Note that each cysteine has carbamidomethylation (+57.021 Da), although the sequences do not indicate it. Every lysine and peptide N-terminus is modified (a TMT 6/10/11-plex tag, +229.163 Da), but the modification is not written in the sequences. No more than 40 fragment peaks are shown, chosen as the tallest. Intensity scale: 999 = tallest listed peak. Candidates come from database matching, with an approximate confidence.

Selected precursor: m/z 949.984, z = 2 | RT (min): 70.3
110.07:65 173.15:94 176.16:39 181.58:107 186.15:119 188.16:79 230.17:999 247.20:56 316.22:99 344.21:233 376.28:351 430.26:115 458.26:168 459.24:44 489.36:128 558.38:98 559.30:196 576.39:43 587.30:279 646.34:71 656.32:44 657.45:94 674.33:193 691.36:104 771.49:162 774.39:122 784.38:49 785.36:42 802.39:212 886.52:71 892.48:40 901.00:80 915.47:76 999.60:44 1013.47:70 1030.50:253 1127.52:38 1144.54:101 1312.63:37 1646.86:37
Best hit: NNESQLDNVS(ph)IK - 99%
PTMs: phosphorylation on S10 | Molecular formula: C71[13C]8H134N19[15N]2O30P | Matched intensity: 84% | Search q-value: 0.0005 | Source protein: Uncharacterized protein (PF3D7_1241500, Q8I514) | Position in protein: 209-220 | Species: Plasmodium falciparum | Precursor neutral mass: 1897.953 Da | Order taken from the database: V9-S10
Fragment assignments:
110.07 65 none
173.15 94 none
176.16 39 none
181.58 107 none
186.15 119 none
188.16 79 none
230.17 999 whole tag
247.20 56 none
316.22 99 a1
344.21 233 b1
376.28 351 y1
430.26 115 a2
458.26 168 b2
459.24 44 none
489.36 128 y2
558.38 98 y3-H3PO4
559.30 196 a3
576.39 43 none
587.30 279 b3
646.34 71 a4
656.32 44 b4-H2O
657.45 94 y4-H3PO4
674.33 193 b4
691.36 104 none
771.49 162 y5-H3PO4
774.39 122 a5
784.38 49 b5-H2O
785.36 42 b5-NH3
802.39 212 b5
886.52 71 y6-H3PO4
892.48 40 none
901.00 80 precursor-H3PO4^2+
915.47 76 b6
999.60 44 y7-H3PO4
1013.47 70 b7-NH3
1030.50 253 b7
1127.52 38 b8-NH3
1144.54 101 b8
1312.63 37 b10-H3PO4
1646.86 37 none

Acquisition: The sample is from Plasmodium falciparum 3D7. Recorded for this sample: strain: 3D7 DiCre PP7-HA:loxP; material: schizonts (saponin-lysed parasite pellet); medium: RPMI 1640 with Albumax II in human erythrocytes; extract: SMOAC phosphopeptide enrichment, basic reversed-phase fractionation; tmt channels: vehicle (DMSO) vs rapamycin-induced PP7 disruption, 5 each; fraction: fraction 4. The digest was prepared with trypsin. Fragment spectra were generated by HCD and measured on Orbitrap Eclipse.